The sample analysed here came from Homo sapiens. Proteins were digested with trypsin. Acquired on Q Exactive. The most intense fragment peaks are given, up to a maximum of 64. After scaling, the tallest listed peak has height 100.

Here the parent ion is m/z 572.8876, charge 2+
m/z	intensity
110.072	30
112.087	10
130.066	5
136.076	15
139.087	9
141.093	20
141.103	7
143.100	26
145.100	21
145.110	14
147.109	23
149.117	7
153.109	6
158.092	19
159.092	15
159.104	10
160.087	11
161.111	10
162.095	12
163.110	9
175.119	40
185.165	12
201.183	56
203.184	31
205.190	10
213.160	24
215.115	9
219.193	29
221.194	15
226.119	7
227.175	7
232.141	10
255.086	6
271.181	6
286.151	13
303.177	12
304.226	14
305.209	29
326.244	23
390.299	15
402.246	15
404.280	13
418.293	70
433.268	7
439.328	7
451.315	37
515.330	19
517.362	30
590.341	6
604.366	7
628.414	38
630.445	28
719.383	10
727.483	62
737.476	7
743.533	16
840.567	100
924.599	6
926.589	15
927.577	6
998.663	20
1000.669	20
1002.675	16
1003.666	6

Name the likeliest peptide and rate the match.
* [+304.2054]-VIILVAGR, confident, 99%

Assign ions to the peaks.
immonium R-NH3 at 112.087 | y1-NH3 at 158.092 | y1 at 175.119 | y2-NH3 at 215.115 | y2 at 232.141 | y3-NH3 at 286.151 | y3 at 303.177 | internal-ILV at 326.244 | y4 at 402.246 | b1 at 404.280 | internal-IILV at 439.328 | y5 at 515.330 | b2 at 517.362 | y6 at 628.414 | b3 at 630.445 | b4 at 743.533

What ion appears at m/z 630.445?
Peak at m/z 630.445, assigned b3: the first 3 residues (VII), charge 1+.

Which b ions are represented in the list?
b1, b2, b3 and b4.

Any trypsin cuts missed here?
The peptide contains none.

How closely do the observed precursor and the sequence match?
Error -3.5 ppm vs. calculated m/z 572.8896.